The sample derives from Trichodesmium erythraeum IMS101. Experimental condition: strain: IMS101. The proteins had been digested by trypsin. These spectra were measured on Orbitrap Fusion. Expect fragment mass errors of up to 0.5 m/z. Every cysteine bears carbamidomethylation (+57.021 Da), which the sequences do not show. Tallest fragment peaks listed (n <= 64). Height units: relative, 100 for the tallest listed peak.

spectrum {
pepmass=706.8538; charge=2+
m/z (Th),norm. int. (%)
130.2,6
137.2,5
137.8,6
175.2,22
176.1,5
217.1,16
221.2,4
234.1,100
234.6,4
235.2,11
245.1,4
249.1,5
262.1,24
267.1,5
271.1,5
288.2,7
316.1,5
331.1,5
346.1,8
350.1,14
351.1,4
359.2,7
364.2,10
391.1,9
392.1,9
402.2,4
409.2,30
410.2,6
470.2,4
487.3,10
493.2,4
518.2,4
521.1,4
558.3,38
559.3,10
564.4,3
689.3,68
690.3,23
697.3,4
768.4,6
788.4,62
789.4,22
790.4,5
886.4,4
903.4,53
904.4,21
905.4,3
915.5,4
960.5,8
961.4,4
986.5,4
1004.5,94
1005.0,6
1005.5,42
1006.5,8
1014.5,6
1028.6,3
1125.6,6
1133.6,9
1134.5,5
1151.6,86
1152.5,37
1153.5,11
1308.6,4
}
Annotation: y1 at 175.2, y2 at 288.2, y3 at 359.2, y4 at 487.3, y5 at 558.3, y6 at 689.3, y7 at 788.4, y8 at 903.4, y9 at 1004.5, y10 at 1151.6, b2 at 262.1, b3 at 409.2, b10 at 1125.6, y2-NH3 at 271.1, y4-NH3 at 470.2, y8-NH3 at 886.4, y9-H2O at 986.5, y10-H2O at 1133.6, b2-NH3 at 245.1, b3-H2O at 391.1, b3-NH3 at 392.1, b4-NH3 at 493.2, a2 at 234.1, b3 iso1 at 410.2, y5 iso1 at 559.3, y6 iso1 at 690.3, y7 iso1 at 789.4, y8 iso1 at 904.4, y10 iso1 at 1152.5
Call: NFFTDVMAQALR (0.99)
PTMs: none
Elemental formula: C63H97N17O18S
Error: +0.9 ppm
Intensity explained: 76%
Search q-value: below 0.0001
Organism: Trichodesmium erythraeum
Stretches of unproven order: N1-F2